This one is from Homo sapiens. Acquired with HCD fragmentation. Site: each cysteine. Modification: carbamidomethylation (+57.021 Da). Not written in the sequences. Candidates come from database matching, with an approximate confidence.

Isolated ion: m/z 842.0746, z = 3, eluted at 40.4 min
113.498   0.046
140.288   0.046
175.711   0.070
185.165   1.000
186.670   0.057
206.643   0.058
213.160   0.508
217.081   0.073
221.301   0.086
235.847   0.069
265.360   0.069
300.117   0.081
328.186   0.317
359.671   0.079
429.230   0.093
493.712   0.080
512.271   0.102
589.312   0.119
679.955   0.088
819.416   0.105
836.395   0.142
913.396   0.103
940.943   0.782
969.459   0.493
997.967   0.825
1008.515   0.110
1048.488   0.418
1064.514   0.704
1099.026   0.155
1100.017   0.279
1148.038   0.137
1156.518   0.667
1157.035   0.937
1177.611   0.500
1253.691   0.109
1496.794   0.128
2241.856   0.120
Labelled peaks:
185.165: a2
997.967: y20++
940.943: y18++
1064.514: y10
1156.518: y23++
213.160: b2
1177.611: y11
969.459: y19++
1048.488: y21++
328.186: b3
1099.026: y22++
836.395: precursor-NH3+++
1148.038: y23-NH3++
589.312: y11++
819.416: y7
512.271: b5-H2O
429.230: b4
217.081: internal DT
Interpretation: LVDTTGGPGDDYGVLGSTANETEKK
Reliability: probable, 90%
Next best: nothing close
Modifications: none | Bond coverage: 9 of 24 | Protein's organism: Homo sapiens | Order not shown by the fragments: L1-V2, P8-V14, G16-T18, A19-K25